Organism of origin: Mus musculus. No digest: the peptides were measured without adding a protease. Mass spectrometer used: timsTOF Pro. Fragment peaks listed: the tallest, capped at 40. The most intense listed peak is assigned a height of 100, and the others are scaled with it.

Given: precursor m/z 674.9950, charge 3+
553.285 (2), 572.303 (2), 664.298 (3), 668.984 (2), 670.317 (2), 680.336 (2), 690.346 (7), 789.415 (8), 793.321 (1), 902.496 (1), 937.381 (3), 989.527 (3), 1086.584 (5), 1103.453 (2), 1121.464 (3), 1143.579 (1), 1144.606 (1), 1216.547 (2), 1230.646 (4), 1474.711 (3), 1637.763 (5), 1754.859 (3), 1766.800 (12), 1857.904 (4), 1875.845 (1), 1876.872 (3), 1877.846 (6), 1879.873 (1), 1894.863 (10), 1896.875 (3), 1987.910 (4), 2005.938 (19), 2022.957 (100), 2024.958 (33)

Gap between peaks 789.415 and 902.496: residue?
The difference is 113.081, which corresponds to leucine or isoleucine (L/I), residue mass 113.084.

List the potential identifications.
KQEYDESGPSIVHRKCF
Certainty: very strong, 99%
Could also be: none close

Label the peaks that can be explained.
[(2022.957, "precursor"), (1766.800, "y15"), (1894.863, "y16"), (789.415, "y6"), (690.346, "y5"), (1877.846, "y16-NH3"), (1086.584, "y9"), (1637.763, "y14"), (1857.904, "b16"), (1230.646, "y11"), (1876.872, "y16-H2O"), (1121.464, "b10"), (664.298, "b5"), (937.381, "b8"), (989.527, "y8"), (1754.859, "b15"), (1474.711, "y13"), (1103.453, "b10-H2O"), (553.285, "y4"), (668.984, "precursor-H2O+++"), (1216.547, "b11-H2O"), (572.303, "y10++"), (680.336, "y12++"), (902.496, "y7"), (793.321, "b6")]

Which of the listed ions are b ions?
b5, b6, b8, b10, b15 and b16.